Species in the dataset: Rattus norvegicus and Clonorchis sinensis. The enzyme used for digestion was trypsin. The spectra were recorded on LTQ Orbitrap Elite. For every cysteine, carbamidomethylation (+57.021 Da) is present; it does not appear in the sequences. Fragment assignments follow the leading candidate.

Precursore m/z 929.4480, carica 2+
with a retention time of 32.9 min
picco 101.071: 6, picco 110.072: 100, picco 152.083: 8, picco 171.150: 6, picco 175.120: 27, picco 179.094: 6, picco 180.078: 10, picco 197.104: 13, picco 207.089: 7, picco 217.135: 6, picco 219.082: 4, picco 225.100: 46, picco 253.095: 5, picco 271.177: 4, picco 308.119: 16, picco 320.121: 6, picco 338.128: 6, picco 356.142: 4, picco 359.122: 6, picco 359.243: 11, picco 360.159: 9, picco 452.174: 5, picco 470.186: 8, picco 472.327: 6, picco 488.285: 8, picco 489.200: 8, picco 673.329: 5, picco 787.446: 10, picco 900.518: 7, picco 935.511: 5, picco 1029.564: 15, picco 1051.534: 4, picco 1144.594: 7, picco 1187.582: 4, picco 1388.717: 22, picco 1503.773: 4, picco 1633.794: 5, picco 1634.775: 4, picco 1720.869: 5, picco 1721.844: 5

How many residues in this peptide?
It has 16 residues.

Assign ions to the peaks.
175.120 (y1), 359.243 (y3), 488.285 (y4), 787.446 (y7), 900.518 (y8), 1029.564 (y9), 1144.594 (y10), 1388.717 (y12), 1633.794 (y14), 225.100 (b2), 356.142 (b3), 470.186 (b4), 271.177 (y2-NH3), 207.089 (b2-H2O), 338.128 (b3-H2O), 452.174 (b4-H2O), 197.104 (a2), 219.082 (int. SM), 360.159 (int. PFD), 489.200 (int. PFDE), 673.329 (int. PFDEIA), 110.072 (imm H)

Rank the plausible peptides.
{"HSMNPFDEIAVEEAIR": "confident, 99%"}

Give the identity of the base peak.
The identity of the m/z 110.072 peak is imm H: the immonium ion of histidine.

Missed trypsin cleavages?
No missed sites.